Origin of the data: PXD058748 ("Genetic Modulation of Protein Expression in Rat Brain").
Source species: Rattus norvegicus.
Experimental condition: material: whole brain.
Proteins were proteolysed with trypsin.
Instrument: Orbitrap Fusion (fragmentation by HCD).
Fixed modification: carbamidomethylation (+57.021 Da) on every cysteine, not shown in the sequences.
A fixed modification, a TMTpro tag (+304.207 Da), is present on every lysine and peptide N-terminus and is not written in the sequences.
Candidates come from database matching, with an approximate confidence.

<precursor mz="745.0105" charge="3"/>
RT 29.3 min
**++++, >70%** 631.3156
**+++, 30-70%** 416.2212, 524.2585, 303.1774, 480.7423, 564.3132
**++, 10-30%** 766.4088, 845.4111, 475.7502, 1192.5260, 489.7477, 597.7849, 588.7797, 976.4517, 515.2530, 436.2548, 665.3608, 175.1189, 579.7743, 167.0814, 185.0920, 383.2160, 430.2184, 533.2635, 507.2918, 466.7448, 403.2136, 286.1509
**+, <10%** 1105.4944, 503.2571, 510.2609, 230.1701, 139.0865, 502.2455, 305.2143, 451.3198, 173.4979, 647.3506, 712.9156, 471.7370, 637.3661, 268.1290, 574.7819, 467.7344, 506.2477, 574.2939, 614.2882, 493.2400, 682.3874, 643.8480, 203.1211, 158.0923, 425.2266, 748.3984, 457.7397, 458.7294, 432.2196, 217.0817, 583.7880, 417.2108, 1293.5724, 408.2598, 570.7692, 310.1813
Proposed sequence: MAGTMETSEM(ox)VNGAAEQR, probability 65% / MAGTM(ox)ETSEMVNGAAEQR, probability 35%
Interpreted peaks under the best match:
- y1, 175.1189
- y2, 303.1774
- y3, 432.2196
- y4, 503.2571
- y5, 574.2939
- y6, 631.3156
- b1, 436.2548
- b2, 507.2918
- b3, 564.3132
- b4, 665.3608
- y1-NH3, 158.0923
- y2-NH3, 286.1509
- y6-NH3, 614.2882
- b4-H2O, 647.3506
- a1, 408.2598
- a4, 637.3661
- cleaved tag, 305.2143